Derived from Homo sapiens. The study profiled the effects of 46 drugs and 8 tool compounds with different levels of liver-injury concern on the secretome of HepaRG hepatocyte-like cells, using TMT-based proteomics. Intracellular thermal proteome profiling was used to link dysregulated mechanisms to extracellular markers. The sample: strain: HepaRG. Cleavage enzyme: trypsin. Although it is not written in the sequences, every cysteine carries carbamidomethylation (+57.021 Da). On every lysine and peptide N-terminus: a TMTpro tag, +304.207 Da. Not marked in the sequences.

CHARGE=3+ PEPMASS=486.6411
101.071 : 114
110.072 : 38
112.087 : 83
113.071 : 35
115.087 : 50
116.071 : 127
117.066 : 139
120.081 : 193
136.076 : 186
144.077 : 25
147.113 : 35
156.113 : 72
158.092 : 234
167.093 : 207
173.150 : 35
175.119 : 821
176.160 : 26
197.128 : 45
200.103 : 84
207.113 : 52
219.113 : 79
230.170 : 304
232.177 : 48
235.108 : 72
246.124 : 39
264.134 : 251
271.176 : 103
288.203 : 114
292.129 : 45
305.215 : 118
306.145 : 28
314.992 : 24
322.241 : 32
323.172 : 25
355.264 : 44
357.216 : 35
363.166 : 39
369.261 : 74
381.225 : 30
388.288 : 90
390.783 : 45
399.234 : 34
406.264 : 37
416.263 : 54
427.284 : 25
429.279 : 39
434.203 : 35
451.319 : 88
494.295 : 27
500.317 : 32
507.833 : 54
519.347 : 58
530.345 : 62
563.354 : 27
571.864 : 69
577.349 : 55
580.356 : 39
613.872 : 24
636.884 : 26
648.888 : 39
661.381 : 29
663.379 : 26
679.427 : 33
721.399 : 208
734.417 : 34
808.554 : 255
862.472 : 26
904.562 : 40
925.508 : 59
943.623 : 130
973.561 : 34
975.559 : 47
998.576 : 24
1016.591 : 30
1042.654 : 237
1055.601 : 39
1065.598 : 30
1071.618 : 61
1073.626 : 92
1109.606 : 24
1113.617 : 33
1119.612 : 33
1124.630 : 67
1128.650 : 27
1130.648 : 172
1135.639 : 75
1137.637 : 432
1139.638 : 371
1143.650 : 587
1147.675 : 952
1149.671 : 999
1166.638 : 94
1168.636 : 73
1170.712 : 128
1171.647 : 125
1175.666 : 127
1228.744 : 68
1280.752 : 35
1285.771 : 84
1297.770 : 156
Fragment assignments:
- 175.119: y1 +R
- 288.203: y2 +I
- 416.263: y3 +Q
- 721.399: y6 +AYA
- 369.261: b1++ +K
- 808.554: b2 +A
- 1042.654: b4 +YA
- 1170.712: b5 +Q
- 158.092: y1-NH3
- 271.176: y2-NH3
- 399.234: y3-NH3
- 577.349: b5-NH3++
- 943.623: a3
- 306.145: internal AYA
- 363.166: internal YAQ
- 434.203: internal AYAQ
- 101.071: imm(Q)
- 112.087: imm(R-NH3)
- 136.076: imm(Y)
- 305.215: intact tag
Best candidate: KAYAQIR
Probability correct: 0.90
Runners-up: n/a
Modified residues: only the fixed ones
Calculated mass: 1456.9011 Da
Precursor mass error: +0.2 ppm
Bond coverage: 5 of 6
Taxon: Homo sapiens
Observed mass: 1456.901 Da
Residues the ladder does not order: Y3-A4